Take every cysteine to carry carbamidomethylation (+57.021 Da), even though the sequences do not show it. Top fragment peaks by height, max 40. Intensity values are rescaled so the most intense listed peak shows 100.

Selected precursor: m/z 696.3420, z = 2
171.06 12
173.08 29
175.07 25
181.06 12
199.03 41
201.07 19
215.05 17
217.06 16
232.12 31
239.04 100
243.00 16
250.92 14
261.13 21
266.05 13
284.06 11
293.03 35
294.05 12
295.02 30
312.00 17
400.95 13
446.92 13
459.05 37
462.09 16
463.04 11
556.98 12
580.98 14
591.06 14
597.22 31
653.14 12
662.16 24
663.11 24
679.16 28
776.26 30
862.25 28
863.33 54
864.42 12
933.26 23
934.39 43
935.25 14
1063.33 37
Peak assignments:
175.07  y1
232.12  y2
462.09  y4
591.06  y5
662.16  y6
862.25  y8
933.26  y9
217.06  b2
459.05  b4
215.05  y2-NH3
199.03  b2-H2O
312.00  b3-H2O
Sequence: Q(+0.98)SLEASLAETEGR
Estimated probability: 75%
Other candidates: none of these (confidence 25%)

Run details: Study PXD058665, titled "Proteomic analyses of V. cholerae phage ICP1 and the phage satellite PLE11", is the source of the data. Species in the dataset: Vibrio cholerae O1 biovar El Tor str. N16961 and Vibrio phage ICP1_2006_E. Experimental condition: strain: ICP1_2006_Dha_E deltaCRISPR deltacas2-3; material: purified ICP1 virions; genotype: PLE-negative host; treatment: infection with ICP1_2006_Dha_E deltaCRISPR deltacas2-3 at MOI 2.5. Peptides were generated by digestion with trypsin. Acquired on Orbitrap Fusion Lumos with HCD. Fragment tolerance: 0.5 m/z.